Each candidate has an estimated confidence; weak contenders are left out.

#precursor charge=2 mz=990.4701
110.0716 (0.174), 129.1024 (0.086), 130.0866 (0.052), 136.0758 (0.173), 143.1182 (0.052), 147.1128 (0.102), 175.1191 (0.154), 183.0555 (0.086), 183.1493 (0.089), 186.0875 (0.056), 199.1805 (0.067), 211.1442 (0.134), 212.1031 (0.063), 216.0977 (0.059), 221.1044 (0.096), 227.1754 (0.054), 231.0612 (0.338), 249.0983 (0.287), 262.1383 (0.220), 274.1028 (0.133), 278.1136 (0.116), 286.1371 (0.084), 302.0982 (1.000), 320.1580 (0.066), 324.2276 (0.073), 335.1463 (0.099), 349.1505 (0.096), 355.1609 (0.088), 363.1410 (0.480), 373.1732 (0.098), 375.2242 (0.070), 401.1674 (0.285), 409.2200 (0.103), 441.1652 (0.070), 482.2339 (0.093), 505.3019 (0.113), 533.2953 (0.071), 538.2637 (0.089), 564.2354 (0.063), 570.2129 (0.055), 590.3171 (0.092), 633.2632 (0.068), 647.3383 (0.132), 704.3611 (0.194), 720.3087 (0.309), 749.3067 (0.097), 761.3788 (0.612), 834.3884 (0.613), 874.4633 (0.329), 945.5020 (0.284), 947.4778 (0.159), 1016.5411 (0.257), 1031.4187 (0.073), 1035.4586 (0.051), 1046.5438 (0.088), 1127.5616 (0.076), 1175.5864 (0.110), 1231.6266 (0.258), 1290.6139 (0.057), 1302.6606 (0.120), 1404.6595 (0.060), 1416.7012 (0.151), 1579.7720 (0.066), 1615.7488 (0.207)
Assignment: DDAVYNASQAALGGGGGTLDK
Match probability: 99%
Other possibilities: nothing close
Molecular formula: C82H130N24O33 | Error: +1.2 ppm | Intensity explained: 56% | Cleavages seen: 17 of 20 | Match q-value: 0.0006 | Protein match: Cell adhesion molecule Dscam2 isoform X20 (LOC118265174, A0A9R0EAN0) | Taxon: Spodoptera frugiperda | Neutral mass: 1978.926 Da | Residues the ladder does not order: S8-Q9, G17-T18
What each peak is: 129.10 is y1-H2O, 130.09 is y1-NH3, 136.08 is imm(Y), 147.11 is y1, 186.09 is int NA, 216.10 is int SQ, 231.06 is b2, 262.14 is y2, 274.10 is a3, 278.11 is int YN, 302.10 is b3, 349.15 is int YNA, 373.17 is a4, 375.22 is y3, 401.17 is b4, 533.30 is y5, 564.24 is b5, 590.32 is y6, 647.34 is y7, 704.36 is y8, 749.31 is b7, 761.38 is y9, 874.46 is y10, 945.50 is y11, 1016.54 is y12, 1127.56 is y13-NH3, 1231.63 is y14, 1302.66 is y15, 1416.70 is y16, 1579.77 is y17

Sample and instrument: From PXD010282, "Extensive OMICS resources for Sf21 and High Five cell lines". The study covers Spodoptera frugiperda and Trichoplusia ni. Conditions of this sample: strain: Sf21; material: cells; extract: tryptic peptides, high pH reversed-phase prefractionated; method: MaxQuant Andromeda peak list, HCD FTMS. The enzyme used for digestion was trypsin. Processing: isotope clusters collapsed and converted to charge 1; other peaks left as measured.